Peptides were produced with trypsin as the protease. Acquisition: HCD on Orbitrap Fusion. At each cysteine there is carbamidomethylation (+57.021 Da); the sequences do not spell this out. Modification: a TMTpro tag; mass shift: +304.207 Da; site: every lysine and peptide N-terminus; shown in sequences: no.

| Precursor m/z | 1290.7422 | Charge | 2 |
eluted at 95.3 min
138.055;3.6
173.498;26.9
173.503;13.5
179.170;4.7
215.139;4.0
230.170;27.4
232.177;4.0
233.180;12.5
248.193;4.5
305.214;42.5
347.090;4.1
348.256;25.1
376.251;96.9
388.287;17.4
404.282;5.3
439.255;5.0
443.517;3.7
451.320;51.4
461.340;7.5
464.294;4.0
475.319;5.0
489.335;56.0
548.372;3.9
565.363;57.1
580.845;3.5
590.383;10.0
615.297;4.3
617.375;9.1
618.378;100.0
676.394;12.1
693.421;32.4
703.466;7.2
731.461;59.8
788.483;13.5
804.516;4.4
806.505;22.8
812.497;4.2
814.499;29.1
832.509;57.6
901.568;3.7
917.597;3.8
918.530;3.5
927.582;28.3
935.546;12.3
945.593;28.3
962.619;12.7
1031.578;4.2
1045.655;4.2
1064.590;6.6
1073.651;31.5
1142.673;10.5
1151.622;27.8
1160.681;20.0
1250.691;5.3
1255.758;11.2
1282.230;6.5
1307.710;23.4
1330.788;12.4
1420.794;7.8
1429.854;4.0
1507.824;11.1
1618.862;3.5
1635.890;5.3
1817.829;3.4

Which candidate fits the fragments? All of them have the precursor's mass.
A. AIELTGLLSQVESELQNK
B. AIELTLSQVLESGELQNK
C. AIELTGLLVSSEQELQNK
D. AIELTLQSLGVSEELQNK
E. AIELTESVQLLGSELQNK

Option D.

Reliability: confident
Peak labels:
ion	m/z
internal-LT	215.14
intact tag	305.21
a1	348.26
b1	376.25
y1	451.32
a2	461.34
b2	489.34
y2	565.36
a3	590.38
b3	618.38
y3-17	676.39
y3	693.42
a4	703.47
b4	731.46
a5	804.52
y4	806.51
b5-18	814.50
b5	832.51
a6	917.60
b6-18	927.58
y5	935.55
b6	945.59
a7	1045.66
y6	1064.59
b7	1073.65
b8-18	1142.67
y7	1151.62
b8	1160.68
y8	1250.69
b9-18	1255.76
parent-17^2	1282.23
y9	1307.71
b10	1330.79
y10	1420.79
b11	1429.85
y11	1507.82
y12-17	1618.86
y12	1635.89